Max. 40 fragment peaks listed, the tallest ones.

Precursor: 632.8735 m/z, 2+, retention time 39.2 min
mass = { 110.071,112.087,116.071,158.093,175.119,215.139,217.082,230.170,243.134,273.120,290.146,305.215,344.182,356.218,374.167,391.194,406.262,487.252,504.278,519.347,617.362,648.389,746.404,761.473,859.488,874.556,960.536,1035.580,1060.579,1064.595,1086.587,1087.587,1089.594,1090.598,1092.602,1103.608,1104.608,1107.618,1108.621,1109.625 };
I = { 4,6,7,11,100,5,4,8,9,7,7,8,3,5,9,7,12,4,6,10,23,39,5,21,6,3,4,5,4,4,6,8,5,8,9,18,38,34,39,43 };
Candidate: [+304.2071]-TIEIITDR [99%]
PTMs: a TMTpro tag on the N-terminus
Calculated mass: 1263.7359 Da
Cleavages seen: 7 of 7
Precursor neutral mass: 1263.732 Da
Cleavage: one end was not made by the enzyme
Stretches of unproven order: none
Annotated peaks: 112.087 is Imm-R-NH3, 158.093 is y(1)-NH3, 175.119 is y(1), 215.139 is IT internal, 217.082 is TD internal, 243.134 is IE internal, 273.120 is y(2)-NH3, 290.146 is y(2), 305.215 is intact tag, 356.218 is IEI internal, 374.167 is y(3)-NH3, 391.194 is y(3), 406.262 is b(1), 487.252 is y(4)-NH3, 504.278 is y(4), 519.347 is b(2), 617.362 is y(5), 648.389 is b(3), 746.404 is y(6), 761.473 is b(4), 859.488 is y(7), 874.556 is b(5)

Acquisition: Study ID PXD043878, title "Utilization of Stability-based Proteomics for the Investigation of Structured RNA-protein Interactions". In terms of species, the sample is from Homo sapiens. The sample: strain: LNCaP; material: nuclear lysate. Cleavage enzyme: trypsin. Acquired on Orbitrap Exploris 480 with HCD.